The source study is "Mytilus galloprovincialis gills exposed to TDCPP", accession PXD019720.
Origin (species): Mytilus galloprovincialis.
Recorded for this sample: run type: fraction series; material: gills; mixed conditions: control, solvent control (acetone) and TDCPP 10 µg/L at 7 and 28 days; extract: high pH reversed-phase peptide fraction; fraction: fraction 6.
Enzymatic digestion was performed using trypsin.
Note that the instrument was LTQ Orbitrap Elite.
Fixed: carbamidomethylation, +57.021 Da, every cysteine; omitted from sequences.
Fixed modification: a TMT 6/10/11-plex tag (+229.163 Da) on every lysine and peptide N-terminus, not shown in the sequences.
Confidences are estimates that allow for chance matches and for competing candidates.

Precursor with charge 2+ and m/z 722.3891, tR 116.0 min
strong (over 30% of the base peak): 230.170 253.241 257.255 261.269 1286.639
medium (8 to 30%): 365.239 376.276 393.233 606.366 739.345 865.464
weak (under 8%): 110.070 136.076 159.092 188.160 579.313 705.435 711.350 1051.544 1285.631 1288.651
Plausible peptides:
1. YWCVTEK, secure, 99%
Formula: C61[13C]8H104N12[15N]2O17S
Calculated monoisotopic mass: 1442.7634 Da
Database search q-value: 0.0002
Protein match: Cell wall hydrolase SleB domain-containing protein (MGAL_10B074344, A0A8B6F272)
Position in protein: 172-178
Order not fixed by the main ion series: T5-E6
Peak annotations: cleaved tag = 230.170, b1 = 393.233, y1 = 376.276, b3 = 739.345, a1 = 365.239, y3 = 606.366, y5 = 865.464, y6 = 1051.544, b2 = 579.313, imm(W) = 159.092, a3 = 711.350, y4 = 705.435, imm(Y) = 136.076